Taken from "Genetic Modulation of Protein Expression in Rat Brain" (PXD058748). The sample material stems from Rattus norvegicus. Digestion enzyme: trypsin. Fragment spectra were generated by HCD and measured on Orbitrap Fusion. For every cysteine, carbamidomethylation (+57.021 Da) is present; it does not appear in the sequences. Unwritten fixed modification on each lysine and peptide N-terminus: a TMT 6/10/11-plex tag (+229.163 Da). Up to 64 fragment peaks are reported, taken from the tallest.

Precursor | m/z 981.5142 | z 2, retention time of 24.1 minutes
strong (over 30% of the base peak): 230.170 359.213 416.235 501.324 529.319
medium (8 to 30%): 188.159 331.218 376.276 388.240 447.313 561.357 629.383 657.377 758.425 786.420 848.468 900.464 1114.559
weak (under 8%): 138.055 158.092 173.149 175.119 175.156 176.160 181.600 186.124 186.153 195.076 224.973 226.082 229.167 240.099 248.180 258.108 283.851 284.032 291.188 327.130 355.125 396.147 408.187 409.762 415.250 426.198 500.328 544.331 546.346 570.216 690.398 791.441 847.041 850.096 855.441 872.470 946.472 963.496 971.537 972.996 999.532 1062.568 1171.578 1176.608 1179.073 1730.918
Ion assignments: whole tag at 230.170, internal QE-H2O at 240.099, internal QE at 258.108, a1 at 331.218, b1 at 359.213, y1 at 376.276, a2 at 388.240, b2 at 416.235, y2 at 447.313, a3 at 501.324, b3 at 529.319, y3-NH3 at 544.331, y3 at 561.357, a4 at 629.383, b4 at 657.377, y4 at 690.398, a5 at 758.425, b5 at 786.420, y5 at 791.441, y6 at 848.468, a6 at 872.470, b6 at 900.464, y7-NH3 at 946.472, y7 at 963.496, a7 at 971.537, precursor-NH3++ at 972.996, b7 at 999.532, y8 at 1062.568, b8 at 1114.559, b9 at 1171.578, y9 at 1176.608
Top hit: EGLQENVDGTENAK
Confidence: confident
Other possibilities: none in contention
Modifications: only the fixed ones | Molecular formula: C76[13C]8H138N20[15N]2O31 | Bonds covered: 13 of 13 | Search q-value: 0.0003